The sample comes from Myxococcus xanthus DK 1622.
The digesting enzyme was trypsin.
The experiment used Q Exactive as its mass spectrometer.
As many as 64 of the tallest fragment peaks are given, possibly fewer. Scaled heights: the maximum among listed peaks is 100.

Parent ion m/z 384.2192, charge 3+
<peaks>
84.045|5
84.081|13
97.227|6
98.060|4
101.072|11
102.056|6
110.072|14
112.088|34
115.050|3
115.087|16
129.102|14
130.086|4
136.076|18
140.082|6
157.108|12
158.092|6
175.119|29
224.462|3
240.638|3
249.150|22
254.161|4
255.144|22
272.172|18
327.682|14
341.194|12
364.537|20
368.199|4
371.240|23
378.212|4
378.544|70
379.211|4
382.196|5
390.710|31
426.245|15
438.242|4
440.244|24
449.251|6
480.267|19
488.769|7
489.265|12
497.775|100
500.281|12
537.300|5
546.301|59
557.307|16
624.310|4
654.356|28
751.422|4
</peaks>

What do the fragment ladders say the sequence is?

Precursor at m/z 384.2192 and 3+, hence neutral mass 1149.636 Da.

y ladder from the C-terminus, baseline water + proton = 19.018:
y1 175.119: +156.101 = R
y2 272.172: +97.053 = P
y3 371.240: +99.068 = V
y4 500.281: +129.041 = E
y5 557.307: +57.026 = G
y6 654.356: +97.049 = P
From the final y ion to the whole peptide (MH+): 496.29 = an unassigned stretch

b ladder from the N-terminus, baseline proton = 1.007:
b2 254.161: +253.154 = maybe P + R; order not shown
b3 341.194: +87.033 = S

Given the precursor mass, the b ion at 341.194 and the y ion at 654.356 break bonds that are 156.10 apart: R

These steps get as far as [gap 253.154]SRPGEVPR, leaving the gaps open.

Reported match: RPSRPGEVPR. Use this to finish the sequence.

RP weighs 253.154, for the gap of 253.154.
Total: 1149.637 Da calculated, 1149.636 Da from the precursor.

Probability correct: 0.99
Labelled peaks:
m/z 175.119: y1
m/z 272.172: y2
m/z 371.240: y3
m/z 500.281: y4
m/z 557.307: y5
m/z 654.356: y6
m/z 327.682: y6^2+
m/z 449.251: y8^2+
m/z 497.775: y9^2+
m/z 254.161: b2
m/z 341.194: b3
m/z 249.150: b4^2+
m/z 390.710: b7^2+
m/z 440.244: b8^2+
m/z 488.769: b9^2+
m/z 157.108: y1-18
m/z 158.092: y1-17
m/z 255.144: y2-17
m/z 489.265: y9-17^2+
m/z 480.267: b4-17
m/z 240.638: b4-17^2+
m/z 382.196: b7-17^2+
m/z 378.212: p-18^3+
m/z 378.544: p-17^3+
m/z 624.310: internal PSRPGE
m/z 84.045: imm E-18
m/z 102.056: imm E
m/z 112.088: imm R-17